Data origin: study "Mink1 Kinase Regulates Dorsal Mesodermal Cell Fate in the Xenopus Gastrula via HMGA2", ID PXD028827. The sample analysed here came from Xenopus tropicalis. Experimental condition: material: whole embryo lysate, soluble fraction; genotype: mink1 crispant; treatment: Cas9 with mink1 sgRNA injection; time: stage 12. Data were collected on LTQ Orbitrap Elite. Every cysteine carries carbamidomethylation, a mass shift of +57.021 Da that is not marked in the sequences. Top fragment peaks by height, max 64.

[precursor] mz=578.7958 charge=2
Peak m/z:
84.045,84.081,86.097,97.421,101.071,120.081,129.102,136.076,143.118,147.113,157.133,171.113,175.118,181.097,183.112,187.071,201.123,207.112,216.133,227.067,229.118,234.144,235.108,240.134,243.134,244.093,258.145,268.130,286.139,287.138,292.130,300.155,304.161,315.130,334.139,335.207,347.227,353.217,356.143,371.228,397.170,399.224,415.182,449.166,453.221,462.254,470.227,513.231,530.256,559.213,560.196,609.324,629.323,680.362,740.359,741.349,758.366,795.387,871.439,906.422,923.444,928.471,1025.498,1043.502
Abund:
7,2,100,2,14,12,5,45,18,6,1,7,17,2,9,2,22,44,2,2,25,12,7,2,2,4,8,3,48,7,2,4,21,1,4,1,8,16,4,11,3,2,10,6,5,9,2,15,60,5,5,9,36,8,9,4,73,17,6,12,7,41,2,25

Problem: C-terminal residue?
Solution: R (arginine).

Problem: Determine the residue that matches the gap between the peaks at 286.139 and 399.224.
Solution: The gap comes to 113.085. The residue that fits is leucine or isoleucine (L/I), residue mass 113.084.

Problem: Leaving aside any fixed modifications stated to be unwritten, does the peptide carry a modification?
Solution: Yes - deamidation on N2.

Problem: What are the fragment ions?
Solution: y1 = 175.118 | y2 = 304.161 | y4 = 530.256 | y5 = 629.323 | y6 = 758.366 | y8 = 928.471 | y9 = 1043.502 | b2 = 229.118 | b3 = 286.139 | b4 = 399.224 | y4-NH3 = 513.231 | y6-H2O = 740.359 | b3-H2O = 268.130 | b6-H2O = 609.324 | a2 = 201.123 | a3 = 258.145 | a4 = 371.228 | internal GI-CO = 143.118 | internal GI = 171.113 | internal IE = 243.134 | internal GIE = 300.155 | internal PEE = 356.143 | internal N[+0.9840]GIE = 415.182 | imm. E-H2O = 84.045 | imm. L/I = 86.097 | b3 13C = 287.138

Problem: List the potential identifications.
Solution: IN[+0.9840]GIEVPEER
Estimated confidence: 99%
Not ruled out: none

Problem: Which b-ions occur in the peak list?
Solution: b2, b3 and b4.